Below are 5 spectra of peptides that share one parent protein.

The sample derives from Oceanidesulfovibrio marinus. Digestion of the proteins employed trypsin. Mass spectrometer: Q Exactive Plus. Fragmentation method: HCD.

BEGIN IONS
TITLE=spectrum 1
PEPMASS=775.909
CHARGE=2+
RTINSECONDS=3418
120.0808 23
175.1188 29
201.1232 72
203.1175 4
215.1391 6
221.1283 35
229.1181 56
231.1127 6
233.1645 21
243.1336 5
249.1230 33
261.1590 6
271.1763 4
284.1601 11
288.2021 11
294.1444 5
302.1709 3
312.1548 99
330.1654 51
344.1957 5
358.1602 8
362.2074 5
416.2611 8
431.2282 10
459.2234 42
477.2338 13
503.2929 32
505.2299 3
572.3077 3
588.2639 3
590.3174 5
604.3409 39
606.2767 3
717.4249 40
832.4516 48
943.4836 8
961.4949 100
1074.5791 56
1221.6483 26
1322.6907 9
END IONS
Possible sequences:
* DLTFIEDLTSQIR | very strong, 99%
Peak annotations: 175.1188: y1, 288.2021: y2, 416.2611: y3, 503.2929: y4, 604.3409: y5, 717.4249: y6, 832.4516: y7, 961.4949: y8, 1074.5791: y9, 1221.6483: y10, 1322.6907: y11, 229.1181: b2, 330.1654: b3, 477.2338: b4, 590.3174: b5, 271.1763: y2-NH3, 943.4836: y8-H2O, 312.1548: b3-H2O, 459.2234: b4-H2O, 572.3077: b5-H2O, 201.1232: a2, 302.1709: a3, 215.1391: internal LT, 221.1283: internal TF-CO, 231.1127: internal TF-H2O, 233.1645: internal FI-CO, 243.1336: internal IE, 249.1230: internal TF, 261.1590: internal FI, 344.1957: internal LTF-H2O, 358.1602: internal IED, 362.2074: internal LTF, 505.2299: internal FIED, 120.0808: immonium F

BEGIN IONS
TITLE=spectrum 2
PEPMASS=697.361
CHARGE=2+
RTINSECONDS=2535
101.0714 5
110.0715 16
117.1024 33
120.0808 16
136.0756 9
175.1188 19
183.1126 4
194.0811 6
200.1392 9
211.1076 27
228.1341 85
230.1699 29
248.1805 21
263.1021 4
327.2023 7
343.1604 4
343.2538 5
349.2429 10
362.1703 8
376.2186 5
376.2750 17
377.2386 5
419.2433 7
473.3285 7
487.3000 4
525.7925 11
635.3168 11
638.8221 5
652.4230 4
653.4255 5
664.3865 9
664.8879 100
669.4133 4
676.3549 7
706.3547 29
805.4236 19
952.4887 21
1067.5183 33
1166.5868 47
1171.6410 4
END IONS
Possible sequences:
* VQVDFVASEMLR | very strong, 99%
Peak annotations: 175.1188: y1, 419.2433: y3, 635.3168: y5, 706.3547: y6, 805.4236: y7, 952.4887: y8, 1067.5183: y9, 1166.5868: y10, 228.1341: b2, 327.2023: b3, 638.8221: y11-H2O++, 211.1076: b2-NH3, 200.1392: a2, 263.1021: internal DF, 343.1604: internal QVD, 362.1703: internal VDF, 101.0714: immonium Q, 120.0808: immonium F

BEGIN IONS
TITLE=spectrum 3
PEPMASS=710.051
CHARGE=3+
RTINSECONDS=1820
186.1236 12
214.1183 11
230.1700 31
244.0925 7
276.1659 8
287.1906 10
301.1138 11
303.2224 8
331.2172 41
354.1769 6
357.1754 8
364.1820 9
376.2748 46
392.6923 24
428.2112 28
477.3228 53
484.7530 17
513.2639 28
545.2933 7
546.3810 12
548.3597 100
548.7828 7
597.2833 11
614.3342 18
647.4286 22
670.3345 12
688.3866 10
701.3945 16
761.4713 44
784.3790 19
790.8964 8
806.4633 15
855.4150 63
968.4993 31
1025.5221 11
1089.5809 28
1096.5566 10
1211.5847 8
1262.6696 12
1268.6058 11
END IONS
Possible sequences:
* (tmt)-GPGGGDGGALGADGVNVATK(tmt) | very strong, 99%
Peak annotations: 376.2748: y1, 477.3228: y2, 548.3597: y3, 647.4286: y4, 761.4713: y5, 701.3945: y13++, 287.1906: b1, 670.3345: b6, 784.3790: b8, 855.4150: b9, 968.4993: b10, 1025.5221: b11, 1096.5566: b12, 1211.5847: b13, 1268.6058: b14, 186.1236: internal VN-CO, 214.1183: internal VN, 244.0925: internal GAD, 301.1138: internal DGGA, 357.1754: internal LGAD, 230.1700: cleaved tag

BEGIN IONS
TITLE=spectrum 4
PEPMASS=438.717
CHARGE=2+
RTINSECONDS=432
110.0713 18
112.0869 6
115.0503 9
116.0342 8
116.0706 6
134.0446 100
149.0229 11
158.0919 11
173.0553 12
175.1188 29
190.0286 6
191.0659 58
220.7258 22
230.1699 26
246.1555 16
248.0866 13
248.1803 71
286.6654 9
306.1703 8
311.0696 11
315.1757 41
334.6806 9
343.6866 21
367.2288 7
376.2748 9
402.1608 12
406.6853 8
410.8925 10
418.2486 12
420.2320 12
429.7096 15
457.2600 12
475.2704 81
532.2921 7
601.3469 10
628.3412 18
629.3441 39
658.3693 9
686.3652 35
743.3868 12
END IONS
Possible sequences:
* (tmt)-STGPGGGD | very strong, 98%
Peak annotations: 134.0446: y1, 191.0659: y2, 248.0866: y3, 402.1608: y5, 418.2486: b2, 475.2704: b3, 629.3441: b5, 686.3652: b6, 743.3868: b7, 116.0342: y1-H2O, 173.0553: y2-H2O, 457.2600: b3-H2O, 601.3469: a5, 658.3693: a6, 429.7096: prec-H2O++, 115.0503: internal GG, 230.1699: cleaved tag

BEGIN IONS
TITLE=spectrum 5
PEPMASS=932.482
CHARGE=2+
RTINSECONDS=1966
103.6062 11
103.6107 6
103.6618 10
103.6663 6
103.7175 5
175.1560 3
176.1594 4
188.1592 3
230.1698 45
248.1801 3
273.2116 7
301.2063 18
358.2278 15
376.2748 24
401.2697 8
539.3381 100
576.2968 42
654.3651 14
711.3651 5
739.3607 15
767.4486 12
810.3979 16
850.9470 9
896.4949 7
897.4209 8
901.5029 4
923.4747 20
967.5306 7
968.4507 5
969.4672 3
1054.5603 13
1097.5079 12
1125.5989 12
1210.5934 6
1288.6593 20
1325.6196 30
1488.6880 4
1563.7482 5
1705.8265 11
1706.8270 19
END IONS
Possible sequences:
* (tmt)-AGW(diox)YASAEIDYK(tmt) | strong, 90%
Peak annotations: 376.2748: y1, 539.3381: y2, 654.3651: y3, 767.4486: y4, 896.4949: y5, 967.5306: y6, 1054.5603: y7, 1125.5989: y8, 1288.6593: y9, 1563.7482: y11, 301.2063: b1, 358.2278: b2, 576.2968: b3, 739.3607: b4, 810.3979: b5, 897.4209: b6, 1097.5079: b8, 1210.5934: b9, 1325.6196: b10, 1488.6880: b11, 273.2116: a1, 711.3651: a4, 923.4747: prec-H2O++, 230.1698: cleaved tag

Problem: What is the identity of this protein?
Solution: Outer membrane homotrimeric porin (DQK91_00960, A0A6P1ZL49).

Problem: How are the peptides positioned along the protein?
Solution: VQVDFVASEMLR (65-76), STGPGGGD (91-98), GPGGGDGGALGADGVNVATK (93-112), AGWYASAEIDYK (316-327), DLTFIEDLTSQIR (397-409).

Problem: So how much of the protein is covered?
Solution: 59 of 534 residues; coverage 11%.